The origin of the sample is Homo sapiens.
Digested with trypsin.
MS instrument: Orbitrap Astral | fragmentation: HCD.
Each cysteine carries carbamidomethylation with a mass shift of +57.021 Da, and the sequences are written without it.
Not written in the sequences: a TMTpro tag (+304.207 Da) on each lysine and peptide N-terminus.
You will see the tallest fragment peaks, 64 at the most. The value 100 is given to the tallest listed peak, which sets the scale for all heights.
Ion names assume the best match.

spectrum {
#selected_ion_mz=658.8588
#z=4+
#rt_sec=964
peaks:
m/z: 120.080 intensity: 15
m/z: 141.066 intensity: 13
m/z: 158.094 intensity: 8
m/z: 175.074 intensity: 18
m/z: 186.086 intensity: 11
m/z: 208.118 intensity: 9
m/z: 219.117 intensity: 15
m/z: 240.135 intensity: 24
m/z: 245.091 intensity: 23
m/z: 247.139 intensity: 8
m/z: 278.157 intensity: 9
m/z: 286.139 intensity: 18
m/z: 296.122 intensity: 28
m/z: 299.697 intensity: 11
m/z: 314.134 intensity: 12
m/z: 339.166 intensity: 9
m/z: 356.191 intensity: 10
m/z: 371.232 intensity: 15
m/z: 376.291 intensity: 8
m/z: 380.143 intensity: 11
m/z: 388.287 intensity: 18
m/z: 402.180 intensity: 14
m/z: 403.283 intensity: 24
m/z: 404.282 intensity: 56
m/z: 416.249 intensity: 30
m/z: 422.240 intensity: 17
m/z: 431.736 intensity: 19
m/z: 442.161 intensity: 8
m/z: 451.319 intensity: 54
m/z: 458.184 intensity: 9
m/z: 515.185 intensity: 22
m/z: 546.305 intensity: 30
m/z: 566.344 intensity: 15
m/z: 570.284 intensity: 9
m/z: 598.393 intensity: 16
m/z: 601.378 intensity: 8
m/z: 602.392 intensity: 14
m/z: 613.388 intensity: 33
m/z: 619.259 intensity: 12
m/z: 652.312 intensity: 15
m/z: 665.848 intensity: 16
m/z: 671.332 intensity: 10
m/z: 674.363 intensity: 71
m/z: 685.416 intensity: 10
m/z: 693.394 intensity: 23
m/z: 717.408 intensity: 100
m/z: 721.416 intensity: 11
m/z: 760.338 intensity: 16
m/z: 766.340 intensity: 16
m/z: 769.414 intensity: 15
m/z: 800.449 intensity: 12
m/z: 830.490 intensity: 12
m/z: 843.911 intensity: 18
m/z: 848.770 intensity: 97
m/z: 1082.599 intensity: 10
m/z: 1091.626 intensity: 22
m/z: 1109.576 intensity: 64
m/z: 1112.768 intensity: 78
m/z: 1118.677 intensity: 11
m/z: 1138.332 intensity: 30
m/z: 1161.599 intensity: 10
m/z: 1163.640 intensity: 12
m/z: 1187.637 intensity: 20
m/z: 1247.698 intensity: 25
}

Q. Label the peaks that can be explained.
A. {"y1": 451.32, "y2": 598.39, "y2++": 299.70, "y3": 685.42, "y4": 800.45, "b1": 404.28, "b3": 602.39, "b4": 717.41, "b5": 830.49, "b7": 1091.63, "a1": 376.29, "internal PTD-H2O": 296.12, "internal PTD": 314.13, "internal ANAV": 356.19, "F immonium": 120.08}

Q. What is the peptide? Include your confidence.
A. {"VPTDINFANAVSDALDSFK": "almost certain, 99%"}

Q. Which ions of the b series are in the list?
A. b1, b3, b4, b5 and b7.